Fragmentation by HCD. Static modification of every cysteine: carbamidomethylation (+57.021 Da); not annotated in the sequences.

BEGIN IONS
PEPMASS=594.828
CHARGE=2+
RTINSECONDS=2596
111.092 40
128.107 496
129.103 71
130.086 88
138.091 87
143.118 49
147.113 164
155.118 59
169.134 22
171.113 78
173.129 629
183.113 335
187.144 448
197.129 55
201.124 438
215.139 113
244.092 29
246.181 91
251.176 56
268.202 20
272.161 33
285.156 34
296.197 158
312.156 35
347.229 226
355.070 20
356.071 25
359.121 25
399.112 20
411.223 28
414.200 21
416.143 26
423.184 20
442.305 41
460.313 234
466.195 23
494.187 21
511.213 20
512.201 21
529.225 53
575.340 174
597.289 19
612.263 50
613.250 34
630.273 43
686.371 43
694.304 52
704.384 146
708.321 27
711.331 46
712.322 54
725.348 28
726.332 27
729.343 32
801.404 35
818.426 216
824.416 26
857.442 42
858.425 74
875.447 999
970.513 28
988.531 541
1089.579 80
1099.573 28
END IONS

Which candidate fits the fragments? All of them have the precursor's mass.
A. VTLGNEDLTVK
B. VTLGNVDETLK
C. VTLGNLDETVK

The answer is A.

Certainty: 99%
Interpreted peaks: 129.103 [y(1)-H2O]; 130.086 [y(1)-NH3]; 143.118 [internal LG-CO]; 147.113 [y(1)]; 171.113 [internal LG]; 173.129 [a(2)]; 183.113 [b(2)-H2O]; 187.144 [internal TL-CO]; 197.129 [internal TL-H2O]; 201.124 [b(2)]; 215.139 [internal TL]; 244.092 [internal NE]; 246.181 [y(2)]; 272.161 [internal TLG]; 285.156 [internal LGN]; 296.197 [b(3)-H2O]; 347.229 [y(3)]; 359.121 [internal NED]; 414.200 [internal LGNE]; 416.143 [internal GNED]; 442.305 [y(4)-H2O]; 460.313 [y(4)]; 575.340 [y(5)]; 597.289 [b(6)-NH3]; 686.371 [y(6)-H2O]; 704.384 [y(6)]; 711.331 [b(7)-H2O]; 712.322 [b(7)-NH3]; 729.343 [b(7)]; 801.404 [y(7)-NH3]; 818.426 [y(7)]; 824.416 [b(8)-H2O]; 857.442 [y(8)-H2O]; 858.425 [y(8)-NH3]; 875.447 [y(8)]; 970.513 [y(9)-H2O]; 988.531 [y(9)]; 1089.579 [y(10)]